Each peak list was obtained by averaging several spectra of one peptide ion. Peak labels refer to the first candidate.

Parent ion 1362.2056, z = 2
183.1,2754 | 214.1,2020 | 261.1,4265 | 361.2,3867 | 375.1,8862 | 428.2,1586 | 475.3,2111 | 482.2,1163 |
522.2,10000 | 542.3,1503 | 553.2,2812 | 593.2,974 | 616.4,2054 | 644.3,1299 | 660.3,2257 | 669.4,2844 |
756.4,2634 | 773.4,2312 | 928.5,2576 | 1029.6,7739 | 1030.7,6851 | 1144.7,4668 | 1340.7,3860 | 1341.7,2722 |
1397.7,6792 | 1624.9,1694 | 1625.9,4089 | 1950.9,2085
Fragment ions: [(522.2, "y4"), (669.4, "y5"), (928.5, "y8"), (1029.6, "y9"), (1144.7, "y10"), (1340.7, "y12"), (1397.7, "y13"), (1625.9, "y15"), (1950.9, "y18"), (261.1, "b2"), (375.1, "b3"), (644.3, "b6"), (773.4, "b7"), (756.4, "b7-NH3"), (616.4, "a6"), (1341.7, "y12 isotope")]
Sequence: IFNVLGEPIDN[Deamidated]LGPVDTSATFPIHR
Certainty: 99%
PTMs: deamidation on N11; Molecular formula: C124H191N31O38; Calculated mass: 2722.3966 Da; Bonds covered: 12 of 24; Protein: ATP synthase subunit beta, chloroplastic (atpB, P00827); Residues the ladder does not order: I1-F2, V4-G6, P8-D10, N11-L12, P14-V15, S18-T20, P22-R25

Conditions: The sample was taken from Zea mays. Spectra were acquired by HCD fragmentation. Expect fragment mass errors of up to 0.5 m/z.